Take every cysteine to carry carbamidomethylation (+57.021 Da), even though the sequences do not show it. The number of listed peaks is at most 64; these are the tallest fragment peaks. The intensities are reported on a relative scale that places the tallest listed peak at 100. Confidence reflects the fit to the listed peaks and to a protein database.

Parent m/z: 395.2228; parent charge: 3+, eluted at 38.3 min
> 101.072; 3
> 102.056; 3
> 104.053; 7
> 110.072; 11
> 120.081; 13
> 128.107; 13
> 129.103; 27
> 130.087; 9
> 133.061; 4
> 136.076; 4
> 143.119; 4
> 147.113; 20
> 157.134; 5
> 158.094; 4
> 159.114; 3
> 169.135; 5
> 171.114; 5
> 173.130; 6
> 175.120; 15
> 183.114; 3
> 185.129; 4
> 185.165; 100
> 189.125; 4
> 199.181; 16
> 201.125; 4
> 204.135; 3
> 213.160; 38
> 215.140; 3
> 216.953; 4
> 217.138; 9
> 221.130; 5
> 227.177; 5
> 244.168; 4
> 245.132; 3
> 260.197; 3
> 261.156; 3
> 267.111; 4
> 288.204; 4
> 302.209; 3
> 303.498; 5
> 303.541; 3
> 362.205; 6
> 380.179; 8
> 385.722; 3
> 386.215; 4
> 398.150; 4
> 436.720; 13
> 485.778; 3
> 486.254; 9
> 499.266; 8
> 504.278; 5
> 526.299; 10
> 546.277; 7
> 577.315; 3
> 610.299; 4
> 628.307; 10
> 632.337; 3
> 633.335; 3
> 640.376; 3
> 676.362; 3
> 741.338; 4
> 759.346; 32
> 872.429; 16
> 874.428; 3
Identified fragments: {"147.113": "y1+", "261.156": "y2+", "759.346": "y6+", "380.179": "y6++", "872.429": "y7+", "436.720": "y7++", "486.254": "y8++", "213.160": "b2+", "129.103": "y1-H2O+", "130.087": "y1-NH3+", "741.338": "y6-H2O+", "185.165": "a2+", "104.053": "imm. M", "110.072": "imm. H"}
Top hit: IVVIM(ox)DHVNK (75%); else IVVIMDH(ox)VNK (25%)
Observed mass: 1182.647 Da

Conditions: Sample: Cohnella sp. Recorded for this sample: strain: 56 VKM B-36720; genome: JAZDQE000000000; material: culture supernatant (secretome); extract: in-gel tryptic digest. The proteins underwent trypsin digestion. Instrument: Q Exactive HF (fragmentation by HCD).